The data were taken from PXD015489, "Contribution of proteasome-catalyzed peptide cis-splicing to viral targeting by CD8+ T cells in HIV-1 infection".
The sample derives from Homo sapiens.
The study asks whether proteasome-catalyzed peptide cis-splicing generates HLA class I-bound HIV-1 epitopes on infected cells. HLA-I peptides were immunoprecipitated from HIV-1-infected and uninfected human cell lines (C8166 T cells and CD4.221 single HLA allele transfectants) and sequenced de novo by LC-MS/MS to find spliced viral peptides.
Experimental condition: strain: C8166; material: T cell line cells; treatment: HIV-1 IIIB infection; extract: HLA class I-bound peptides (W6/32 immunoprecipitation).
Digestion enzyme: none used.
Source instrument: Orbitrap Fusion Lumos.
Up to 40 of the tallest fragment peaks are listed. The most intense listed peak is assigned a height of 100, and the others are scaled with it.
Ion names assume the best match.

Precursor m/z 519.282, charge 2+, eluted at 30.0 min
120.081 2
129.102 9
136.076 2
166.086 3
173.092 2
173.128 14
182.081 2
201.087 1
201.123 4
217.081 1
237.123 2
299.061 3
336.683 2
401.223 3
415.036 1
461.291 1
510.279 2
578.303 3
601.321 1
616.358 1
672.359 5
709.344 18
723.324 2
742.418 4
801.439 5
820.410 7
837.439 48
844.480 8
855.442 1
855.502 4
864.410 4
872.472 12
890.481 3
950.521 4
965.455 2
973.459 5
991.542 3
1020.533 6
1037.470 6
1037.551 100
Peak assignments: 166.086 (y1), 237.123 (y2), 578.303 (y5), 709.344 (y6), 837.439 (y7), 950.521 (y8), 201.123 (b2), 616.358 (b5), 801.439 (b7), 401.223 (b7^2), 872.472 (b8), 820.410 (y7-NH3), 855.442 (b8-NH3), 173.128 (a2), 844.480 (a8), 510.279 (precursor-H2O^2), 1037.551 (precursor), 120.081 (imm. F)
Possible peptides:
* SLKMRGQAF (confident)
Modified residues: none | Elemental formula: C45H76N14O12S | Theoretical neutral mass: 1036.5488 Da | Backbone bonds with an ion: 7 of 8 | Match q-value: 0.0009 | Organism: Homo sapiens | Measured neutral mass: 1036.549 Da | Order not shown by the fragments: G6-Q7